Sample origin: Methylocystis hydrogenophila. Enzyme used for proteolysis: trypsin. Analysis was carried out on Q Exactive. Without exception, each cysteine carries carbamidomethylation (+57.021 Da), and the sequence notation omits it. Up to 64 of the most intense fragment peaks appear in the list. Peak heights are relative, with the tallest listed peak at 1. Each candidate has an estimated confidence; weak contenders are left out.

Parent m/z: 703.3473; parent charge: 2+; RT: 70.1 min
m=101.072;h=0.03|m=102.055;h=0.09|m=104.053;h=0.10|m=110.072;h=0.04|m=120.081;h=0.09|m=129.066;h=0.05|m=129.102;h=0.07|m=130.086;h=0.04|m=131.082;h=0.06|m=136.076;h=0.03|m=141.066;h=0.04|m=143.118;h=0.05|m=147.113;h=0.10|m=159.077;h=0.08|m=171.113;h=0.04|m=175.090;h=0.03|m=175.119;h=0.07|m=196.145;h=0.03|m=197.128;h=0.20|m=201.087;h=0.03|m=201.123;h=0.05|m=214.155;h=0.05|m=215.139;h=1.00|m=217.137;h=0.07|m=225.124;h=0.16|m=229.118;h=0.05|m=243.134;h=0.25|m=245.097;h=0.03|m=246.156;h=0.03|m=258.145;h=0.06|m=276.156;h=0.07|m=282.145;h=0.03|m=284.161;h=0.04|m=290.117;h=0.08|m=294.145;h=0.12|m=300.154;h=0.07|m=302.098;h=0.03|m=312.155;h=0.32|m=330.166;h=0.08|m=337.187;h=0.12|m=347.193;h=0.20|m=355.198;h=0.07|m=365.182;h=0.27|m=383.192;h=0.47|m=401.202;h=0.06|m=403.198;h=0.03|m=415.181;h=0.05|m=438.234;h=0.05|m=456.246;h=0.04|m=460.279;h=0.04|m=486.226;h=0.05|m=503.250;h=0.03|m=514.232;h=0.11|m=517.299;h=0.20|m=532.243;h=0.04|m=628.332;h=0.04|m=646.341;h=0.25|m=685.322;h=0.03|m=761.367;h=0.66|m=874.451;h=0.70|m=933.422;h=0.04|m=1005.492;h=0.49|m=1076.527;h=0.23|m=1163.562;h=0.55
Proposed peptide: ELSAMIDEGLAEK, 99%
Mods: none
Molecular formula: C59H100N14O23S
Mass error: -0.4 ppm
Bonds covered: 11 of 12
What each peak is:
| m/z | ion |
|---|---|
| 147.113 | y1 |
| 276.156 | y2 |
| 347.193 | y3 |
| 460.279 | y4 |
| 517.299 | y5 |
| 646.341 | y6 |
| 761.367 | y7 |
| 874.451 | y8 |
| 1005.492 | y9 |
| 503.250 | y9++ |
| 1076.527 | y10 |
| 1163.562 | y11 |
| 243.134 | b2 |
| 330.166 | b3 |
| 401.202 | b4 |
| 532.243 | b5 |
| 129.102 | y1-H2O |
| 130.086 | y1-NH3 |
| 258.145 | y2-H2O |
| 628.332 | y6-H2O |
| 225.124 | b2-H2O |
| 312.155 | b3-H2O |
| 383.192 | b4-H2O |
| 514.232 | b5-H2O |
| 102.055 | a1 |
| 215.139 | a2 |
| 131.082 | internal SA-CO |
| 141.066 | internal SA-H2O |
| 143.118 | internal GL-CO |
| 159.077 | internal SA |
| 171.113 | internal GL |
| 201.087 | internal AE |
| 201.123 | internal LS |
| 229.118 | internal ID |
| 282.145 | internal EGL-H2O |
| 290.117 | internal SAM |
| 300.154 | internal EGL |
| 302.098 | internal DEG |
| 403.198 | internal LSAM |
| 415.181 | internal IDEG |
| 104.053 | M immonium |